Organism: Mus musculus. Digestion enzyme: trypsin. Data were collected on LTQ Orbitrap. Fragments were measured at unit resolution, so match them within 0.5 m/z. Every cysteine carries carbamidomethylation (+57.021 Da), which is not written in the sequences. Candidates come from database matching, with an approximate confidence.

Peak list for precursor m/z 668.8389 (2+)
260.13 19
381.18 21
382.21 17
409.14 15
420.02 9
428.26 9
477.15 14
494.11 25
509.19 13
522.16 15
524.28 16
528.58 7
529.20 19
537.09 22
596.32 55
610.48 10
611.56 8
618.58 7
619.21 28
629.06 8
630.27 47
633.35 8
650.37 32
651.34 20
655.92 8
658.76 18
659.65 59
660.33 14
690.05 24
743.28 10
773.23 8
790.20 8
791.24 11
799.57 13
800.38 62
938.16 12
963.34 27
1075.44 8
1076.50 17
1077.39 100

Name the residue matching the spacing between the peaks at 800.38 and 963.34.
The spacing of 162.96 matches tyrosine (Y), whose residue mass is 163.06.

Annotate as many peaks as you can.
260.13 (b_2+), 509.19 (a_4+), 529.20 (y_4+), 537.09 (b_4+), 619.21 (y_10++), 630.27 (y_5+), 659.65 (precursor-H2O++), 743.28 (y_6+), 790.20 (b_7-H2O+), 791.24 (b_7-NH3+), 800.38 (y_7+), 963.34 (y_8+), 1077.39 (y_9+)

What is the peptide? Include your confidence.
VCNYGLTFTQK(+6) (99%)